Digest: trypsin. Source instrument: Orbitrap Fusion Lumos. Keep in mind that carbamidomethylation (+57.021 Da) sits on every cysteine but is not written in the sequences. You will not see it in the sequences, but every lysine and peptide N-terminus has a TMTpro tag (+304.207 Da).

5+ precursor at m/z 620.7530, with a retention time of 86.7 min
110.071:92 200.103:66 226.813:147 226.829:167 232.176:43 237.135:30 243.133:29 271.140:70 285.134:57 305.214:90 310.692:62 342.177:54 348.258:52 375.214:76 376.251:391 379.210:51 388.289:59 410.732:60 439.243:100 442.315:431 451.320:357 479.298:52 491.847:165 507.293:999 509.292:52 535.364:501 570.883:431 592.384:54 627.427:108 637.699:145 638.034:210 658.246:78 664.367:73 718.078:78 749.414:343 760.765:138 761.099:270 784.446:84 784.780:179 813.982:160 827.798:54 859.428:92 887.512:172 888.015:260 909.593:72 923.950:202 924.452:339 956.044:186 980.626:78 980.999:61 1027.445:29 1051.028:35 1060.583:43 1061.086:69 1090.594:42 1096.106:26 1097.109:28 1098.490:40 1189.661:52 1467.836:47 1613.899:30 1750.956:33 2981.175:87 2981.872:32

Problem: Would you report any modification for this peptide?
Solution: Yes, deamidation on Q15.

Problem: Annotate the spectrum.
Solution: y1 at 451.320, y2²⁺ at 442.315, y3²⁺ at 491.847, y4²⁺ at 535.364, y5²⁺ at 570.883, y6²⁺ at 627.427, y9²⁺ at 813.982, y10²⁺ at 887.512, y11²⁺ at 956.044, y11³⁺ at 637.699, y14³⁺ at 718.078, y16³⁺ at 760.765, y17³⁺ at 784.446, b1 at 376.251, b2 at 507.293, b4 at 749.414, b9 at 1090.594, b10 at 1189.661, b14²⁺ at 859.428, b15²⁺ at 923.950, a1 at 348.258, a2 at 479.298, a3 at 592.384, int AGA at 200.103, int VH at 237.135, int IE at 243.133, int AGAA at 271.140, int HF at 285.134, int AAVH at 379.210, immonium H at 110.071, intact tag at 305.214, y11³⁺ 13C at 638.034, y16³⁺ 13C at 761.099, y17³⁺ 13C at 784.780, y10²⁺ 13C at 888.015, b15²⁺ 13C at 924.452

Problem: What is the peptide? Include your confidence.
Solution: AMIEAGAAAVHFEDQ[Deamidated]LASVKK, firm, 99%